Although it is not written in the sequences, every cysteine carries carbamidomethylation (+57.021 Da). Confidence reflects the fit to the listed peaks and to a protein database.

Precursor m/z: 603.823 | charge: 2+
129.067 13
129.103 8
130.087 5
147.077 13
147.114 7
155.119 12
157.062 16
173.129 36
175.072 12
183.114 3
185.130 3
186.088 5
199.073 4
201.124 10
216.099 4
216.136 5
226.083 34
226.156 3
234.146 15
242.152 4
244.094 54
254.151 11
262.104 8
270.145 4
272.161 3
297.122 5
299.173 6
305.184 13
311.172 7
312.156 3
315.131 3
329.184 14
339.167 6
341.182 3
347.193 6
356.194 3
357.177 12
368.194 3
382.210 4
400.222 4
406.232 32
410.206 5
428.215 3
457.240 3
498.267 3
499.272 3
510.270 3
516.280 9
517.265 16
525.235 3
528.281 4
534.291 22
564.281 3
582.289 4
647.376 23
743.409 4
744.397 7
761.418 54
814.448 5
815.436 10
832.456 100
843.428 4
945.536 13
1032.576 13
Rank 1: SSSIANLQTASK
Confidence: very strong, 99%
Chemical formula: C49H87N15O20
Calculated mass: 1205.6252 Da
Cleavages seen: 10 of 11
Taxon: Homo sapiens
Measured neutral mass: 1205.631 Da
Peak identities:
129.067 13 unknown
129.103 8 y1-H2O
130.087 5 y1-NH3
147.077 13 a2
147.114 7 y1
155.119 12 unknown
157.062 16 b2-H2O
173.129 36 internal SI-CO
175.072 12 b2
183.114 3 internal SI-H2O
185.130 3 internal IA
186.088 5 internal AN
199.073 4 unknown
201.124 10 internal SI
216.099 4 unknown
216.136 5 y2-H2O
226.083 34 unknown
226.156 3 unknown
234.146 15 y2
242.152 4 internal LQ
244.094 54 b3-H2O
254.151 11 internal SIA-H2O
262.104 8 b3
270.145 4 unknown
272.161 3 internal SIA
297.122 5 unknown
299.173 6 internal IAN
305.184 13 y3
311.172 7 unknown
312.156 3 unknown
315.131 3 unknown
329.184 14 unknown
339.167 6 unknown
341.182 3 unknown
347.193 6 unknown
356.194 3 internal NLQ
357.177 12 b4-H2O
368.194 3 unknown
382.210 4 unknown
400.222 4 unknown
406.232 32 y4
410.206 5 unknown
428.215 3 b5-H2O
457.240 3 internal NLQT
498.267 3 unknown
499.272 3 unknown
510.270 3 unknown
516.280 9 y5-H2O
517.265 16 y5-NH3
525.235 3 unknown
528.281 4 unknown
534.291 22 y5
564.281 3 unknown
582.289 4 unknown
647.376 23 y6
743.409 4 y7-H2O
744.397 7 y7-NH3
761.418 54 y7
814.448 5 y8-H2O
815.436 10 y8-NH3
832.456 100 y8
843.428 4 unknown
945.536 13 y9
1032.576 13 y10

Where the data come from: The sample analysed here came from Homo sapiens. Fragmentation | HCD.